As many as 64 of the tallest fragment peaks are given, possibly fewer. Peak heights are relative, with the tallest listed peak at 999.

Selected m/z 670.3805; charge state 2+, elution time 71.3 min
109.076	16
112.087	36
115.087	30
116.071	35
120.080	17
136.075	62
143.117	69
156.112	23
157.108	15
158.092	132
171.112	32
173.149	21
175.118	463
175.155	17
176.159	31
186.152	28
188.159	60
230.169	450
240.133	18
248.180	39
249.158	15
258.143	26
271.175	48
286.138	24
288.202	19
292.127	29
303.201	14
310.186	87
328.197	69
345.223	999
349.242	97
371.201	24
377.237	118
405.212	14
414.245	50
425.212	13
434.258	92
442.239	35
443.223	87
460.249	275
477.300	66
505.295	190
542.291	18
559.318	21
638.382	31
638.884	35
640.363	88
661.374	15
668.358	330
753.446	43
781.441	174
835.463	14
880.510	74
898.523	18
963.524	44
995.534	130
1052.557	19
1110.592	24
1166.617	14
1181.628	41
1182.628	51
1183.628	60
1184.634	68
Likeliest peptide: [+229.1629]-FGAYIVDGLR
Match probability: 99%
Mods: a TMT 6/10/11-plex tag on the N-terminus; Molecular formula: C60[13C]4H99N14[15N]O16; Matched intensity: 83%; Neutral mass: 1338.746 Da; Residues the ladder does not order: none
Peak annotations: 112.087 [R-NH3 immonium] | 120.080 [F immonium] | 136.075 [Y immonium] | 143.117 [int. GL-CO] | 157.108 [y1-H2O] | 158.092 [y1-NH3] | 171.112 [int. GL] | 175.118 [y1] | 230.169 [intact tag] | 271.175 [y2-NH3] | 286.138 [int. DGL] | 288.202 [y2] | 292.127 [int. GAY] | 328.197 [y3-NH3] | 345.223 [y3] | 349.242 [a1] | 377.237 [b1] | 405.212 [int. GAYI] | 434.258 [b2] | 442.239 [y4-H2O] | 443.223 [y4-NH3] | 460.249 [y4] | 477.300 [a3] | 505.295 [b3] | 542.291 [y5-NH3] | 559.318 [y5] | 640.363 [a4] | 661.374 [precursor-H2O++] | 668.358 [b4] | 753.446 [a5] | 781.441 [b5] | 835.463 [y7] | 880.510 [b6] | 963.524 [y9] | 995.534 [b7] | 1052.557 [b8]

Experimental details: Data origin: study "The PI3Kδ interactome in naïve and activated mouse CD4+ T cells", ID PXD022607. Material from Mus musculus was analysed. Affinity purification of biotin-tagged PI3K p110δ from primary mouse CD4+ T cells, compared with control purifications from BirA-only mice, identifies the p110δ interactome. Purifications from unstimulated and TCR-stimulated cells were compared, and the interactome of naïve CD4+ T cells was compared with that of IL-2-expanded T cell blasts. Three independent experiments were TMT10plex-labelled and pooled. Sample details: material: CD4+ T cell blasts; extract: streptavidin affinity purification; mixed: p110δ-AviTag vs control pull-down, unstimulated vs TCR-stimulated. Enzymatic digestion was performed using trypsin. Instrument: Q Exactive Plus, HCD.